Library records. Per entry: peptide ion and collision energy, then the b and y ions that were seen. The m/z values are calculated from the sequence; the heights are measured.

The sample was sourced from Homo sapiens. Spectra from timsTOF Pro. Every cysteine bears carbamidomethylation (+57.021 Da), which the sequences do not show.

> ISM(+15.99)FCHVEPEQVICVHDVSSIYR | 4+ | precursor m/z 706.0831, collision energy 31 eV
1348.67 10 [y11]
1237.58 30 [y20 2+]
1235.58 63 [y10]
1084.03 37 [y18 2+]
1020.43 19 [b8]
1015.50 20 [y17 2+]
976.48 52 [y8]
965.97 21 [y16 2+]
901.45 36 [y15 2+]
891.39 26 [b7]
852.92 22 [y14 2+]
839.43 25 [y7]
792.32 21 [b6]
788.40 100 [y13 2+]
737.33 40 [b12 2+]
724.40 30 [y6]
724.37 42 [y12 2+]
687.79 28 [b11 2+]
674.84 36 [y11 2+]
655.26 39 [b5]
625.33 33 [y5]
623.77 49 [b10 2+]
618.30 49 [y10 2+]
538.30 10 [y4]
538.28 45 [y9 2+]
510.72 42 [b8 2+]
488.75 35 [y8 2+]
451.27 30 [y3]
348.16 46 [b3]
338.18 39 [y2]

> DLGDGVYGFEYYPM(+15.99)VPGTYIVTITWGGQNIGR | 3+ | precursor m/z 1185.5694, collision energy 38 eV
1379.58 42 [b12]
1301.70 39 [y12]
1202.63 29 [y11]
1170.10 42 [y21 2+]
1088.56 32 [y20 2+]
1053.45 34 [b10]
988.50 67 [y9]
966.52 55 [y18 2+]
924.41 68 [b9]
916.99 24 [y17 2+]
887.45 44 [y8]
839.95 45 [y15 2+]
777.34 28 [b8]
720.32 5 [b7]
701.37 56 [y7]
644.35 36 [y6]
601.82 58 [y11 2+]
587.33 45 [y5]
557.26 47 [b6]
459.27 94 [y4]
458.19 55 [b5]
401.17 36 [b4]
232.14 100 [y2]

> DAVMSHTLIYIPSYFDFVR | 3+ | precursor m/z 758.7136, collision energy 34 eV
1244.63 40 [b11]
1131.55 41 [b10]
1030.50 38 [y8]
995.00 51 [y16 2+]
968.49 78 [b9]
933.45 70 [y7]
855.40 28 [b8]
846.41 100 [y6]
742.32 79 [b7]
683.35 76 [y5]
641.27 84 [b6]
572.30 59 [y9 2+]
566.28 78 [b10 2+]
515.75 76 [y8 2+]
428.21 99 [b8 2+]
421.26 52 [y3]

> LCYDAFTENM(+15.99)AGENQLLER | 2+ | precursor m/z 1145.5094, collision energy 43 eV
1520.70 60 [y13]
1176.57 35 [y10]
1029.53 8 [y9]
1000.41 100 [b8]
958.50 49 [y8]
871.37 7 [b7]
772.43 52 [y6]
770.32 48 [b6]
623.25 57 [b5]
552.21 58 [b4]
530.33 32 [y4]
417.25 32 [y3]
274.12 57 [b2]

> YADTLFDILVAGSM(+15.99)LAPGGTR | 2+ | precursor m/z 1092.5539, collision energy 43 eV
1245.66 49 [y13]
1151.60 29 [b10]
1132.58 48 [y12]
1052.53 51 [b9]
1033.51 51 [y11]
962.47 58 [y10]
939.45 40 [b8]
905.45 36 [y9]
826.36 83 [b7]
711.33 36 [b6]
671.38 14 [y7]
564.27 63 [b5]
558.30 64 [y6]
487.26 100 [y5]
451.18 32 [b4]
350.13 41 [b3]

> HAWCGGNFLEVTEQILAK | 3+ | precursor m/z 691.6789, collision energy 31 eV
1172.49 38 [b10]
1143.66 44 [y10]
1043.45 60 [b9]
1030.58 30 [y9]
930.37 89 [b8]
901.54 52 [y8]
802.47 100 [y7]
783.30 83 [b7]
701.42 44 [y6]
669.26 33 [b6]
636.28 81 [b11 2+]
586.75 51 [b10 2+]
572.38 65 [y5]
555.21 95 [b4]
522.23 21 [b9 2+]
465.69 73 [b8 2+]
444.32 53 [y4]
392.15 92 [b7 2+]

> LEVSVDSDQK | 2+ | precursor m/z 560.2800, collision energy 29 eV
1006.47 34 [y9]
877.43 51 [y8]
778.36 100 [y7]
691.33 90 [y6]
643.33 38 [b6]
592.26 55 [y5]
477.23 24 [y4]
390.20 54 [y3]
243.13 81 [b2]